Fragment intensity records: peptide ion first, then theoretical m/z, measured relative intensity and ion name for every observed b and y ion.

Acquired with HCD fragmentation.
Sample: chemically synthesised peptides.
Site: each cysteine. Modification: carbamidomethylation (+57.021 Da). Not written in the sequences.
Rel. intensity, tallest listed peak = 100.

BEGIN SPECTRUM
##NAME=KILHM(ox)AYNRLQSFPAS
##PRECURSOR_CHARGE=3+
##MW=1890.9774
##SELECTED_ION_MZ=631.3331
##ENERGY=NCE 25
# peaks
(106.0499 10) y1
(177.0870 1) y2
(274.1397 34) y3
(421.2082 2) y4
(492.3293 1) b4
(628.8502 2) b10 2+
(692.8795 8) b11 2+
(736.3956 23) b12 2+
(809.9297 100) b13 2+
(858.4561 1) b14 2+
(893.9747 27) b15 2+
(1019.5269 1) y9
END SPECTRUM

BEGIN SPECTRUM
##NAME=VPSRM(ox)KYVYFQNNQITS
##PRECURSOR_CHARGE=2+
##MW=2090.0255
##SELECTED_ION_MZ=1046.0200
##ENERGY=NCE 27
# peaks
(715.3920 10) b6
(765.3821 7) b12 2+
(822.4036 19) b13 2+
(878.4553 17) b7
(886.4329 100) b14 2+
(942.9749 93) b15 2+
(947.9595 8) y15 2+
(977.5237 37) b8
(993.4987 40) b16 2+
(996.4858 23) y16 2+
(1114.5164 13) y9
(1140.5870 24) b9
(1287.6554 10) b10
(1415.7140 10) b11
END SPECTRUM

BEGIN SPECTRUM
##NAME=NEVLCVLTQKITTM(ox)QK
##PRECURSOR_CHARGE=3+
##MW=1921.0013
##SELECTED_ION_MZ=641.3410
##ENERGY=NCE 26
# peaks
(147.1128 2) y1
(244.0928 41) b2
(275.1714 1) y2
(343.1612 26) b3
(422.2068 1) y3
(456.2453 1) b4
(497.2735 1) y8 2+
(523.2545 2) y4
(547.7974 7) y9 2+
(604.3394 10) y10 2+
(624.3021 8) y5
(653.8736 11) y11 2+
(715.3444 1) b6
(733.8889 52) y12 2+
(737.3862 4) y6
(790.4310 100) y13 2+
(839.9651 94) y14 2+
(865.4811 2) y7
(904.4865 4) y15 2+
(1094.5874 3) y9
END SPECTRUM

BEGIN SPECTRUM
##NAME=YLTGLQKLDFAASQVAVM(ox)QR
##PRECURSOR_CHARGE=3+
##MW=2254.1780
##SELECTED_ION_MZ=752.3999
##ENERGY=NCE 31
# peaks
(175.1190 10) y1
(277.1547 32) b2
(303.1775 11) y2
(310.6629 3) y5 2+
(360.1971 3) y6 2+
(378.2024 8) b3
(424.2263 1) y7 2+
(435.2238 6) b4
(450.2129 26) y3
(516.7899 3) b9 2+
(548.3079 6) b5
(549.2814 34) y4
(590.3240 5) b10 2+
(620.3185 100) y5
(625.8426 8) b11 2+
(661.3611 6) b12 2+
(676.3665 7) b6
(704.8772 6) b13 2+
(719.3868 61) y6
(768.9065 3) b14 2+
(790.4167 2) y14 2+
(804.4614 3) b7
(818.4407 1) b15 2+
(847.4454 19) y7
(903.4935 5) b17 2+
(934.4775 22) y8
(990.0226 6) y18 2+
(1005.5146 13) y9
(1032.5724 11) b9
(1046.5646 5) y19 2+
(1076.5518 3) y10
(1179.6409 5) b10
(1250.6780 6) b11
(1321.7151 4) b12
(1338.6471 3) y12
(1408.7471 1) b13
END SPECTRUM

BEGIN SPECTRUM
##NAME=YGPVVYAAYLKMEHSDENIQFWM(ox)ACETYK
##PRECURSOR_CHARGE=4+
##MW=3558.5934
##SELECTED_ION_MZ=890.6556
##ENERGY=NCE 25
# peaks
(147.1128 16) y1
(221.0921 16) b2
(310.1761 18) y2
(318.1448 14) b3
(411.2238 21) y3
(417.2133 24) b4
(459.6884 7) y7 2+
(516.2817 32) b5
(540.2664 12) y4
(552.7281 21) y8 2+
(626.2623 17) y9 2+
(679.3450 16) b6
(689.9875 6) b18 3+
(690.2916 14) y10 2+
(700.2971 33) y5
(750.3821 8) b7
(770.3684 13) b20 3+
(771.3342 100) y6
(819.3912 9) b21 3+
(821.4192 11) b8
(881.4177 10) b22 3+
(918.3696 88) y7
(984.4825 10) b9
(1034.4777 50) b18 2+
(1091.0197 39) b19 2+
(1097.5667 10) b10
(1104.4489 63) y8
(1155.0490 40) b20 2+
(1228.5833 14) b21 2+
(1251.5173 50) y9
(1321.6228 9) b22 2+
(1379.5759 14) y10
END SPECTRUM